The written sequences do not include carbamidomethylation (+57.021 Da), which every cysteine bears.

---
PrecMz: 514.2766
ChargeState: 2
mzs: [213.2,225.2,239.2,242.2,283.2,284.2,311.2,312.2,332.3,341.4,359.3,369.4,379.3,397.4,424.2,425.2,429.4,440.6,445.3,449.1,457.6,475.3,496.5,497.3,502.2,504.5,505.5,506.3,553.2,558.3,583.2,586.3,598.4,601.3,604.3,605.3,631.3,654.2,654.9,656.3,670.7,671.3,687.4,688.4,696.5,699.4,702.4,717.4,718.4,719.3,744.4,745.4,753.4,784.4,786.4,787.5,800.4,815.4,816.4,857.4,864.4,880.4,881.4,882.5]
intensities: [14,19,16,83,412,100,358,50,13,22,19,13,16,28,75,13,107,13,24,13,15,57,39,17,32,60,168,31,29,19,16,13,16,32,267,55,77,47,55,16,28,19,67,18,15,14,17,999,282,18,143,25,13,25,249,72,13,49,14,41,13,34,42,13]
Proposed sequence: FYIETNLK
Posterior probability: 99%
Runners-up: none
PTMs: none | Formula: C49H74N10O14 | Monoisotopic mass: 1026.5386 Da | Error: +0.0 ppm | Cleavages seen: 5 of 7 | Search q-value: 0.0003 | Order taken from the database: T5-L7
Interpreted peaks: 242.2 = y2-H2O, 283.2 = a2, 311.2 = b2, 424.2 = b3, 425.2 = b3 M+1, 475.3 = y4, 505.5 = parent-H2O++, 553.2 = b4, 604.3 = y5, 605.3 = y5 M+1, 717.4 = y6, 718.4 = y6 M+1, 880.4 = y7, 881.4 = b7, 882.5 = b7 M+1

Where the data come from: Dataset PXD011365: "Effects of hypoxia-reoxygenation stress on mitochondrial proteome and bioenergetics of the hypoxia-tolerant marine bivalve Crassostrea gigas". The sample was taken from Magallana gigas. Cleavage enzyme: trypsin. Expect fragment mass errors of up to 0.5 m/z.